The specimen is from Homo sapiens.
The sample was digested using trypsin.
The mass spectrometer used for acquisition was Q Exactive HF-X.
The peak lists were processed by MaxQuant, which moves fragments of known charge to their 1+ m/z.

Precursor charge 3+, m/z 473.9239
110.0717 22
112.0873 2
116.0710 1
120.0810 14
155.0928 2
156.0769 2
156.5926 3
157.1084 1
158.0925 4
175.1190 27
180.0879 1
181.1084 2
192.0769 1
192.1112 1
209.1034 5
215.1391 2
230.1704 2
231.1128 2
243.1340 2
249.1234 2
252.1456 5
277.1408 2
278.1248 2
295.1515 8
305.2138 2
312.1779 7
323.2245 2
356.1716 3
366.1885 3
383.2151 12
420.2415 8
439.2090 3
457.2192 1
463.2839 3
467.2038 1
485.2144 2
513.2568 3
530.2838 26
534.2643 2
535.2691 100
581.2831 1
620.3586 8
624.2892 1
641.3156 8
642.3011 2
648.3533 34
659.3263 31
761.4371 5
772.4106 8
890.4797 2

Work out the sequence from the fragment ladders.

Since the precursor at m/z 473.9239 has charge 3+, its neutral mass is 1418.750 Da.

Series: y; read from: C-terminus; start: water plus a proton (19.018):
y1 175.1190: +156.1012 = R
y2 312.1779: +137.0589 = H
y3 383.2151: +71.0372 = A
y4 530.2838: +147.0687 = F
y5 659.3263: +129.0425 = E
y6 772.4106: +113.0843 = L/I
Remaining mass between the last y ion and MH+: 647.35 = unidentified residues

The b ions, taken from the N-terminus, build up from a proton (1.007):
b1 420.2415: +419.2342 = D with the terminal +304.21
b2 535.2691: +115.0276 = D
b3 648.3533: +113.0842 = L/I
b4 761.4371: +113.0838 = L/I
b5 890.4797: +129.0426 = E

The spectrum matches (+304.21)-DDIIEFAHR, whose calculated mass is 1418.748 Da. The mass differences alone cannot distinguish L from I.

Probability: 0.99
Fragment assignments: H immonium = 110.0717; R-NH3 immonium = 112.0873; F immonium = 120.0810; y2++ = 156.5926; y1-H2O = 157.1084; y1-NH3 = 158.0925; y1 = 175.1190; int(AH-CO) = 181.1084; y3++ = 192.1112; int(AH) = 209.1034; int(IE-CO) = 215.1391; int(IE) = 243.1340; y2-NH3 = 295.1515; whole tag = 305.2138; y2 = 312.1779; int(FAH) = 356.1716; y3-NH3 = 366.1885; y3 = 383.2151; b1 = 420.2415; int(EFAH) = 485.2144; y4-NH3 = 513.2568; y4 = 530.2838; b2 = 535.2691; a3 = 620.3586; y5-H2O = 641.3156; y5-NH3 = 642.3011; b3 = 648.3533; y5 = 659.3263; b4 = 761.4371; y6 = 772.4106; b5 = 890.4797